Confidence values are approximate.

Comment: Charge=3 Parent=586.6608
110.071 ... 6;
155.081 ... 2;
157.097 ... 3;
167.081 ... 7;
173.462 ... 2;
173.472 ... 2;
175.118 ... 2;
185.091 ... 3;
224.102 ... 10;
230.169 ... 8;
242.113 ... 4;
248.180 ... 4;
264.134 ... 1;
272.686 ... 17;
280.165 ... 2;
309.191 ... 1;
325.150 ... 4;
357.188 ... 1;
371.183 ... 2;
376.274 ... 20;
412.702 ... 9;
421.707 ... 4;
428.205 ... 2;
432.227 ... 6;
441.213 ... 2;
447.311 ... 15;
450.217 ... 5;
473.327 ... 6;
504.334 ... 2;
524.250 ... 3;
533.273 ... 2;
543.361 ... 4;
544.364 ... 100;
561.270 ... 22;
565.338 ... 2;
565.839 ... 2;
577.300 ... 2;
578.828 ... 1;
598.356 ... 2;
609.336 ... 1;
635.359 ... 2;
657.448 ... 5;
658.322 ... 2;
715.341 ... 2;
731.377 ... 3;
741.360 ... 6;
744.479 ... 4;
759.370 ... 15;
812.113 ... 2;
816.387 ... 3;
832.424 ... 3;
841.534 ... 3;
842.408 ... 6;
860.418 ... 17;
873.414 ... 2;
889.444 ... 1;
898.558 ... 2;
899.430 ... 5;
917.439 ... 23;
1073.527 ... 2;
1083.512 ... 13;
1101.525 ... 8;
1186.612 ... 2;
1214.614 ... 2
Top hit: (+229.16)-SDEPTTGPSLPAK(+229.16) - 0.99
Modified residues: a TMT 6/10/11-plex tag on the N-terminus and a TMT 6/10/11-plex tag on K13
Bond coverage: 11 of 12
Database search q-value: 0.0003
Protein match: AMP deaminase (CTHT_0003200, G0RZJ7)
Protein positions: 963-975
Organism: Chaetomium thermophilum
Measured neutral mass: 1756.961 Da
Residues the ladder does not order: S1-D2
Peak labels: 155.081 (int GP); 157.097 (int PS-CO); 167.081 (int PS-H2O); 185.091 (int PS); 224.102 (int GPS-H2O); 230.169 (tag ion); 242.113 (int GPS); 272.686 (y3++); 376.274 (y1); 432.227 (b2); 447.311 (y2); 533.273 (a3); 544.364 (y3); 561.270 (b3); 657.448 (y4); 658.322 (b4); 731.377 (a5); 741.360 (b5-H2O); 744.479 (y5); 759.370 (b5); 832.424 (a6); 841.534 (y6); 842.408 (b6-H2O); 860.418 (b6); 889.444 (a7); 898.558 (y7); 899.430 (b7-H2O); 917.439 (b7); 1073.527 (a9); 1083.512 (b9-H2O); 1101.525 (b9); 1186.612 (a10); 1214.614 (b10)

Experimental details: Organism of origin: Thermochaetoides thermophila. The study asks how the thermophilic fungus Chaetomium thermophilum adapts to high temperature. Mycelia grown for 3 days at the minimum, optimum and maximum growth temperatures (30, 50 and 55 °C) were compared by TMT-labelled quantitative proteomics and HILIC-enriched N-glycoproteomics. Recorded for this sample: strain: CGMCC 3.17990; material: mycelium; medium: CCM medium; time: 3 days growth; temperature: 30, 50 and 55 °C mixed in one TMT set; fraction: 11. Enzyme: trypsin. Tandem mass spectra were obtained on Q Exactive Plus by means of HCD fragmentation.